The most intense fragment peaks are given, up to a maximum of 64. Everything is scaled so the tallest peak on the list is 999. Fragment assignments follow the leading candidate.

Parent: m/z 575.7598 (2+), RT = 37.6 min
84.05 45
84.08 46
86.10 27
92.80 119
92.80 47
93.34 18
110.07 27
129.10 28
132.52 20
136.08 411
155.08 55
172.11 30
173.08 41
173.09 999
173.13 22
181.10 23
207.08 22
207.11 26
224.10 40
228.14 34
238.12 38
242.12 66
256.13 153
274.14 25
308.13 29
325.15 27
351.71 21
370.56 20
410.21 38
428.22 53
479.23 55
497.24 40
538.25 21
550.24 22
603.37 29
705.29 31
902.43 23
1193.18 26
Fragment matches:
- 173.09: y2
- 136.08: Y immonium
- 256.13: y3-H2O
- 242.12: int SPG
- 155.08: y2-H2O
- 428.22: y5
- 224.10: int SPG-H2O
- 497.24: y6-H2O
- 410.21: y5-H2O
- 705.29: b8-H2O
- 308.13: b3
- 274.14: y3
Potential peptides:
1) SGYSSPGSPGTPG: 75%
2) another sequence or form: 25%

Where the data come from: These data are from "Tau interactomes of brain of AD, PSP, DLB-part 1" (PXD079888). Derived from Homo sapiens. Experimental condition: material: postmortem brain; clinical group: progressive supranuclear palsy; treatment: pull-down with T18 anti-misfolded tau antibody. Peptides were produced with trypsin as the protease. Precursors were fragmented using HCD; instrument: Q Exactive.